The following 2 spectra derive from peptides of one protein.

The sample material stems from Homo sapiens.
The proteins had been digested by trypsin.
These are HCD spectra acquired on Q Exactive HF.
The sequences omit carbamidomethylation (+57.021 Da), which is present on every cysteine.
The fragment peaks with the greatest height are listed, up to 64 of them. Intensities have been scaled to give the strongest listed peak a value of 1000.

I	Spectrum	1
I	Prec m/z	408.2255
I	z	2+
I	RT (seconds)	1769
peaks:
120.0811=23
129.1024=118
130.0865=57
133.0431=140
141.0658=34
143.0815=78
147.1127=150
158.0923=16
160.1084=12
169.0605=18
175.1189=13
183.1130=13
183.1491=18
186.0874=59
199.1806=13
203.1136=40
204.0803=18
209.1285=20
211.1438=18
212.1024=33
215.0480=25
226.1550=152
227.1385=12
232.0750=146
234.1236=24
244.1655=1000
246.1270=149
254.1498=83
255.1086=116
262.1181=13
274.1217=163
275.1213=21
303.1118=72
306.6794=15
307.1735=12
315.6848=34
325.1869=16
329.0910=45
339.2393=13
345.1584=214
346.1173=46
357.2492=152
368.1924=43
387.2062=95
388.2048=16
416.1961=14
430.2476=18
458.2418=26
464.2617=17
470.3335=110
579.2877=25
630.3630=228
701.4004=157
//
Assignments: 129.1024: y1-H2O | 130.0865: y1-NH3 | 133.0431: immonium C(cam) | 147.1127: y1 | 158.0923: a2 | 183.1491: LP-CO internal | 186.0874: b2 | 204.0803: AC-CO internal | 211.1438: LP internal | 226.1550: y2-H2O | 227.1385: y2-NH3 | 232.0750: AC internal | 244.1655: y2 | 246.1270: CL-CO internal | 274.1217: CL internal | 307.1735: y5-NH3²⁺ | 315.6848: y5²⁺ | 339.2393: y3-H2O | 345.1584: ACL internal | 346.1173: b3 | 357.2492: y3 | 387.2062: CLL internal | 458.2418: ACLL internal | 470.3335: y4 | 630.3630: y5 | 701.4004: y6
Match: (carb)-AACLLPK
Conf.: 85%

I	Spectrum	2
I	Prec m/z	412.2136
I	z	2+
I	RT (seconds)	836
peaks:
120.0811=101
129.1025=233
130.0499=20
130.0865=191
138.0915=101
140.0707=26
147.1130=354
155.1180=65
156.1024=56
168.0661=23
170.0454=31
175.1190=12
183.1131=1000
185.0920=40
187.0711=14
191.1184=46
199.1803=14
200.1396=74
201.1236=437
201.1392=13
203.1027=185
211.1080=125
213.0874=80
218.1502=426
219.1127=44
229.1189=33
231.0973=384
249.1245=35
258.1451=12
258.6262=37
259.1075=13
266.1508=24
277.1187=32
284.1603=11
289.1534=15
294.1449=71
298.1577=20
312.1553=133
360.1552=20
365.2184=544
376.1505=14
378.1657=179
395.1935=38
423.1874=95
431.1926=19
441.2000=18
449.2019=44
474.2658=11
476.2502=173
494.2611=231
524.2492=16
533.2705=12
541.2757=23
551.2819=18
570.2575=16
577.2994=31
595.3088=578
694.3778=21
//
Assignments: 120.0811: immonium F | 129.1025: y1-H2O | 130.0865: y1-NH3 | 147.1130: y1 | 191.1184: FA-CO internal | 200.1396: y2-H2O | 201.1236: a2 | 203.1027: TE-CO internal | 211.1080: b2-H2O | 213.0874: TE-H2O internal | 218.1502: y2 | 219.1127: FA internal | 229.1189: b2 | 231.0973: TE internal | 249.1245: EF-CO internal | 259.1075: EF-H2O internal | 277.1187: EF internal | 289.1534: y5-H2O²⁺ | 298.1577: y5²⁺ | 312.1553: b3-H2O | 360.1552: TEF-H2O internal | 365.2184: y3 | 378.1657: TEF internal | 441.2000: b4-H2O | 449.2019: TEFA internal | 476.2502: y4-H2O | 494.2611: y4 | 577.2994: y5-H2O | 595.3088: y5 | 694.3778: y6
Match: EVTEFAK
Conf.: 99%

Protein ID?
Albumin (ALB, P02768).

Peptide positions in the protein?
EVTEFAK (69-75), AACLLPK (199-205).

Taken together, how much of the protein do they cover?
That is 14 of 609 residues, so 2%.